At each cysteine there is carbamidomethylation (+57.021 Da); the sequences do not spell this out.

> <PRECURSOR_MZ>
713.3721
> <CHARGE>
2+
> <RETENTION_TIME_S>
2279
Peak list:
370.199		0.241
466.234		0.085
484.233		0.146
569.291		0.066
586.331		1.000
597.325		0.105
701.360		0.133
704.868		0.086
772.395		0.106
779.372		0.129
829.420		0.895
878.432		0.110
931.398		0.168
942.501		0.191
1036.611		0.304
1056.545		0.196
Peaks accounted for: {"y5": 586.331, "y6": 701.360, "y7": 772.395, "y8": 829.420, "y9": 942.501, "y10": 1056.545, "b3": 370.199, "b5": 597.325, "b4-H2O": 466.234}
Interpretation: [+27.9949]-VLENLGADPSNIR
Match confidence: probable
Alternatives: n/a
Molecular formula: C60H100N18O22
Precursor error: +2.6 ppm
Share of listed intensity explained: 75%
Bond coverage: 6 of 12
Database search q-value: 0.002
Residues whose order the peaks leave open: V1-E3, P9-R13

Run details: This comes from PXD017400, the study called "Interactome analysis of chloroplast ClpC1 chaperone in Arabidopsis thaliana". organism=Arabidopsis thaliana. Conditions of this sample: material: rosette leaf, StrepTactin affinity eluate. Digestion of the proteins employed trypsin. Tandem mass spectra were obtained on Q Exactive.